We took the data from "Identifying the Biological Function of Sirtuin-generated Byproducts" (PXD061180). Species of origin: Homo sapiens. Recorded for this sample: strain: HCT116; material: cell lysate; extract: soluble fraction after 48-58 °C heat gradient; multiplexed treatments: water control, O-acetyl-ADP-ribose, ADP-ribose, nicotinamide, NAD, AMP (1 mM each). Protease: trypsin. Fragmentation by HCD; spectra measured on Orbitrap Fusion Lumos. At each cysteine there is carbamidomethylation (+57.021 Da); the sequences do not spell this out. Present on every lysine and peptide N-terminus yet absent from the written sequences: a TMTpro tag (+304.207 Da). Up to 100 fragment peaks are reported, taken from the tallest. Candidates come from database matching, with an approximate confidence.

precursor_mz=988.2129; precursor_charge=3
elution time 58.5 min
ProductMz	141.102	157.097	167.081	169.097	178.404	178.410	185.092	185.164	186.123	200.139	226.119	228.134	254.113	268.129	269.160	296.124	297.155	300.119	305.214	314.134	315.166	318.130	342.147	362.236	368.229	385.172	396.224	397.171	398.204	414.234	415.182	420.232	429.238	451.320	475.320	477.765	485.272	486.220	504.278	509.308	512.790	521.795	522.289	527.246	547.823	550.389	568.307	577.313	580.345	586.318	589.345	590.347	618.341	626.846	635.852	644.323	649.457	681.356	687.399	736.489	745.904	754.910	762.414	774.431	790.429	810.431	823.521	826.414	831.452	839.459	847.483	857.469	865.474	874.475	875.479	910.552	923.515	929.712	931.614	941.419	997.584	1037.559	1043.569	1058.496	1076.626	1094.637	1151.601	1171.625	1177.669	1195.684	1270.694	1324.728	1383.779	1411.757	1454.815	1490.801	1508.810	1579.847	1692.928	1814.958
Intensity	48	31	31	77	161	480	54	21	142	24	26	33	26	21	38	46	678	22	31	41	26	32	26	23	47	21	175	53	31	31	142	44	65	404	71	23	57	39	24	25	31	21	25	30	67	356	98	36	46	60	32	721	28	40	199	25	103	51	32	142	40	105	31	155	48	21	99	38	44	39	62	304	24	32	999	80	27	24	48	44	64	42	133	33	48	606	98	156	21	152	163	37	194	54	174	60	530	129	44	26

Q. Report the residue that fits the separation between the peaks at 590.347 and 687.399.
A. The difference is 97.052, which corresponds to proline (P), residue mass 97.053.

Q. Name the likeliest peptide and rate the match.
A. GLDPSTPAQVIAPSETPSSSSVVK
Confidence: secure, 99%

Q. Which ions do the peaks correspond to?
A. b6 at 875.479, b3 at 590.347, PAQ internal at 297.155, y8 at 1094.637, y12 at 1508.810, y1 at 451.320, y2 at 550.389, b6-H2O at 857.469, b11 at 1383.779, PAQV internal at 396.224, b12 at 1454.815, b10 at 1270.694, b9 at 1171.625, b5 at 774.431, y9 at 1195.684, y4 at 736.489, PSET internal at 415.182, b8 at 1043.569, y13 at 1579.847, y12++ at 754.910, y3 at 649.457, y5 at 823.521, y6 at 910.552, PA internal at 169.097, b2 at 475.320, y8++ at 547.823, y7 at 997.584, a6 at 847.483, y12-H2O at 1490.801, PS internal at 185.092, y11 at 1411.757, y13++ at 790.429, PA-CO internal at 141.102, y8-H2O at 1076.626, PSE-H2O internal at 296.124, PAQVIA internal at 580.345, y14 at 1692.928, PSE internal at 314.134, y12-H2O++ at 745.904, y10 at 1324.728, QV internal at 228.134, b4 at 687.399, SET internal at 318.130, y9-H2O++ at 589.345, PS-CO internal at 157.097, TPAQ internal at 398.204, whole tag at 305.214, PS-H2O internal at 167.081, PAQVI internal at 509.308, QV-CO internal at 200.139, b1 at 362.236, DPS internal at 300.119, y9-H2O at 1177.669, APSE internal at 385.172

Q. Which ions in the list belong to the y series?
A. y1, y2, y3, y4, y5, y6, y7, y8, y9, y10, y11, y12, y13 and y14.

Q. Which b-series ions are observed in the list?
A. b1, b2, b3, b4, b5, b6, b8, b9, b10, b11 and b12.

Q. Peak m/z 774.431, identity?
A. The ion observed at m/z 774.431 is b5. It represents the first 5 residues (GLDPS), charge 1+.

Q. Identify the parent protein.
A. Phosphatidate phosphatase LPIN1 (LPIN1, Q14693), residues 130 to 153.